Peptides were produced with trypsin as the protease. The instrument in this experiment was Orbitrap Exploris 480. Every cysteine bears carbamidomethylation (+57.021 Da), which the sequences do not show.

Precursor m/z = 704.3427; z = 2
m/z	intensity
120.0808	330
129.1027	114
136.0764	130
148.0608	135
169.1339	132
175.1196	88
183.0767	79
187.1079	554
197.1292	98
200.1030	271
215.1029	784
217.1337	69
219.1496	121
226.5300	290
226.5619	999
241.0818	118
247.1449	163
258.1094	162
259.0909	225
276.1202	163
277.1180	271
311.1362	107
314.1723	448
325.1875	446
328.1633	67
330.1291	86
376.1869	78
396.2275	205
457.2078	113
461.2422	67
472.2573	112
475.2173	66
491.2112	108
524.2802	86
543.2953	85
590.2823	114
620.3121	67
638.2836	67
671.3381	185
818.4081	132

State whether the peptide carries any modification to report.
No.

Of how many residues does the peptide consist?
12 residues long.

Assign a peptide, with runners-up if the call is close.
DVVFEFPVQAQE
Certainty: 99%

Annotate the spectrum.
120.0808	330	Imm-F
129.1027	114	none
136.0764	130	none
148.0608	135	y1
169.1339	132	internal PV-CO
175.1196	88	none
183.0767	79	none
187.1079	554	a2
197.1292	98	internal PV
200.1030	271	internal QA
215.1029	784	b2
217.1337	69	none
219.1496	121	internal VF-CO
226.5300	290	none
226.5619	999	none
241.0818	118	none
247.1449	163	internal VF
258.1094	162	y2-H2O
259.0909	225	y2-NH3
276.1202	163	y2
277.1180	271	internal FE
311.1362	107	none
314.1723	448	b3
325.1875	446	internal PVQ
328.1633	67	internal QAQ
330.1291	86	y3-NH3
376.1869	78	internal VFE
396.2275	205	internal PVQA
457.2078	113	y4-H2O
461.2422	67	b4
472.2573	112	internal FPVQ
475.2173	66	y4
491.2112	108	none
524.2802	86	none
543.2953	85	none
590.2823	114	b5
620.3121	67	none
638.2836	67	none
671.3381	185	y6
818.4081	132	y7

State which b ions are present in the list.
b2, b3, b4 and b5.

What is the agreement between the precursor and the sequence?
Since the calculated m/z is 704.3432, the error works out to -0.7 ppm.